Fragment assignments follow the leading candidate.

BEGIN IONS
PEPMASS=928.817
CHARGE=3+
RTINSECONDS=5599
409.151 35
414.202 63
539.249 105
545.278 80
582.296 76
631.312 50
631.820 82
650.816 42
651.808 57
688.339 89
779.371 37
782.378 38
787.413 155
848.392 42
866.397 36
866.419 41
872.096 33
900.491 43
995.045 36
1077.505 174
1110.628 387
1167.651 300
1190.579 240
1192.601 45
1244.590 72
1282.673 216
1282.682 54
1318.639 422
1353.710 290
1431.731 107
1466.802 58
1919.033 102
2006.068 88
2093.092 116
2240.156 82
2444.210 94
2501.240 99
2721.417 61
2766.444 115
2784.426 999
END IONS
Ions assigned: 688.339 y6 | 787.413 y7 | 900.491 y8 | 1110.628 y10 | 1167.651 y11 | 1282.682 y12 | 1353.710 y13 | 1466.802 y14 | 1919.033 y19 | 2006.068 y20 | 2093.092 y21 | 2240.156 y22 | 2444.210 y24 | 545.278 b6 | 779.371 b8 | 866.397 b9 | 1077.505 b11 | 1190.579 b12 | 1318.639 b14 | 1431.731 b15 | 2501.240 b26 | 848.392 b9-H2O | 1244.590 b13-NH3 | 2784.426 precursor | 409.151 int. GGM[Oxidation]F
Top hit: LGLGGM[Oxidation]FSSPNLAGIADGPLLVSSVMHK [99%]
PTMs: oxidation on M6; Chemical formula: C123H202N32O37S2; Calculated monoisotopic mass: 2783.4350 Da; Bonds covered: 16 of 27; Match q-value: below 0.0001; Order not shown by the fragments: L1-G4, G5-M6, P10-N11, A13-G14, P19-L20, S23-M26, H27-K28

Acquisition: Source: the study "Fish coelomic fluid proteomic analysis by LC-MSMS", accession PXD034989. Proteins were digested with trypsin. Instrument for these spectra: timsTOF Pro.